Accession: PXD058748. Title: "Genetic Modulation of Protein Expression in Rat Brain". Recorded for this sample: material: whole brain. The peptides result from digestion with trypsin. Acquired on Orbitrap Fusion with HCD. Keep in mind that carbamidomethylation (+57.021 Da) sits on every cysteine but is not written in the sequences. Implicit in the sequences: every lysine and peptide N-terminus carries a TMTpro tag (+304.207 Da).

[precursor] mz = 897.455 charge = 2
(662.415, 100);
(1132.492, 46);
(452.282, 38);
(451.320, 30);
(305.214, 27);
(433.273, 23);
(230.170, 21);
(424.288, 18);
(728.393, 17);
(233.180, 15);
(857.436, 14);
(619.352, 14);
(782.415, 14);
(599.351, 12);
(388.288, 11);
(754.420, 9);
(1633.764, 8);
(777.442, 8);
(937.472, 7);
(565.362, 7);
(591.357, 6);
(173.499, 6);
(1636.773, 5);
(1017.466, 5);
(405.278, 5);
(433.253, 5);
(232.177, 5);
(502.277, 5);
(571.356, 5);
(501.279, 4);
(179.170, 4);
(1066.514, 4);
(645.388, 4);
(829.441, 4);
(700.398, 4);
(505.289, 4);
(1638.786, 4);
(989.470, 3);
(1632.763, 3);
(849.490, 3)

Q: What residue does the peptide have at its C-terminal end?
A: Lysine, i.e. K.

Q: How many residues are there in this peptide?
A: 9 amino acid residues.

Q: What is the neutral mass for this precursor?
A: A neutral mass of 1792.895 Da follows from (m/z − 1.00728) × 2.

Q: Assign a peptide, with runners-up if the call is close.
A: FFEECDPNK, 0.99

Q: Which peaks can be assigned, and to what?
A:
305.214,tag ion
424.288,a1
451.320,y1
452.282,b1
565.362,y2
571.356,a2
599.351,b2
645.388,y3-17
662.415,y3
700.398,a3
728.393,b3
777.442,y4
829.441,a4
857.436,b4
937.472,y5
989.470,a5
1017.466,b5
1066.514,y6
1132.492,b6

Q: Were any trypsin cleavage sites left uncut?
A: None.

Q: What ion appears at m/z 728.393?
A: The peak at m/z 728.393 belongs to b3, i.e. the first 3 residues (FFE), charge 1+.

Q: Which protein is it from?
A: SPARC-like protein 1 (Sparcl1, P24054), residues 600 to 608.

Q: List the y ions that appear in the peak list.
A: y1, y2, y3, y4, y5 and y6.